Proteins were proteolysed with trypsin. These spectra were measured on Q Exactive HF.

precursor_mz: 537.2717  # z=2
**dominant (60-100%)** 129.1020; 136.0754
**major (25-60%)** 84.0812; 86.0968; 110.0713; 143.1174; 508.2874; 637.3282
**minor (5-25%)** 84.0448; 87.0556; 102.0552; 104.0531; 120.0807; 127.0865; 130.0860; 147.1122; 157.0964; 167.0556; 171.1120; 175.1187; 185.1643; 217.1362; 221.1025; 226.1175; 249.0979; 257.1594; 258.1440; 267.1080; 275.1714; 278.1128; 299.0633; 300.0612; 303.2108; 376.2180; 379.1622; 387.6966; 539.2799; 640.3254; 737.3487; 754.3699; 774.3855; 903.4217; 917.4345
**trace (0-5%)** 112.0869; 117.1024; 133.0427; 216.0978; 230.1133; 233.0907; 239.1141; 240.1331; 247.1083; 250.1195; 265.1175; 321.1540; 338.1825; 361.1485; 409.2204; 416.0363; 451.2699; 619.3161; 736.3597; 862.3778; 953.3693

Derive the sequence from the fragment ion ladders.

The 2+ precursor ion, m/z 537.2717, has neutral mass 1072.529 Da.

Here is the y series, read from the C-terminus and starting from water plus a proton (19.018):
y1 175.1187: +156.1009 = R
y2 338.1825: +163.0638 = Y
y3 451.2699: +113.0874 = L/I
y4 508.2874: +57.0175 = G
y5 637.3282: +129.0408 = E
y6 774.3855: +137.0573 = H
y7 903.4217: +129.0362 = E
The gap from the last y ion to the whole peptide (MH+) is 170.11, which corresponds to a mass that would fit A + V, or G + L/I

Stepping through the b ions from the N-terminus, beginning from a proton (1.007):
b2 171.1120: +170.1047 = a mass that would fit A + V, or G + L/I
b? 736.3597: +565.2477 = a gap of unknown composition
Taking water and the last b ion from MH+ leaves 319.17 = a mass that would fit R + Y

From these steps alone: [gap 170.1047]EHEGLYR. Any L could be I.

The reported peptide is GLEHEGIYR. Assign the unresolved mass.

- GL: calculated 170.106, observed 170.1047
Total: 1072.530 Da calculated, 1072.529 Da from the precursor.

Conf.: 99%
Fragment matches: 175.1187: y1, 338.1825: y2, 451.2699: y3, 508.2874: y4, 637.3282: y5, 774.3855: y6, 387.6966: y6 2+, 903.4217: y7, 171.1120: b2, 736.3597: b7, 321.1540: y2-NH3, 619.3161: y5-H2O, 143.1174: a2, 239.1141: EH-CO internal, 249.0979: EH-H2O internal, 267.1080: EH internal, 84.0448: immonium E-H2O, 86.0968: immonium L/I, 102.0552: immonium E, 110.0713: immonium H, 112.0869: immonium R-NH3, 136.0754: immonium Y
Likely also present: GVYNTYTQK (2+, m/z 537.27): 147.1122: y1, 157.0964: b2, 275.1714: y2, 376.2180: y3, 539.2799: y4, 640.3254: y5, 754.3699: y6, 917.4345: y7